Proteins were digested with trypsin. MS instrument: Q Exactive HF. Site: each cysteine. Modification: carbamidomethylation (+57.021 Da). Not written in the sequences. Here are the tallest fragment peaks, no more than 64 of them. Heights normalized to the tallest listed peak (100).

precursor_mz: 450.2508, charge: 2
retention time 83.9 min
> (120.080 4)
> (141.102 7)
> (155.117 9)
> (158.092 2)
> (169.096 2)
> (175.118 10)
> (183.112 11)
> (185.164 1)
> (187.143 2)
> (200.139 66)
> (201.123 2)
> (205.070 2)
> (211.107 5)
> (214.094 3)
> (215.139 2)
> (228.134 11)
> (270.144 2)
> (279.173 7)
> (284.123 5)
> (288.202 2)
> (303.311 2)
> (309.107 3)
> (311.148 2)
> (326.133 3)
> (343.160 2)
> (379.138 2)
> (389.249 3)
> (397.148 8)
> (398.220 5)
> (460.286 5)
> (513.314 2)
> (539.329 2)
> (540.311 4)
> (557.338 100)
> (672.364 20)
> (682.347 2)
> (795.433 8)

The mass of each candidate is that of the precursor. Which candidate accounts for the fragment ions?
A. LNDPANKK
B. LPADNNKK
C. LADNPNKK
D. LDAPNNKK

Answer: A, LNDPANKK.

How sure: 95%
Peak labels: 141.102 int(PA-CO), 169.096 int(PA), 200.139 a2+, 211.107 b2-NH3+, 228.134 b2+, 279.173 y5++, 284.123 int(DPA), 326.133 b3-NH3+, 343.160 b3+, 389.249 y3+, 460.286 y4+, 540.311 y5-NH3+, 557.338 y5+, 672.364 y6+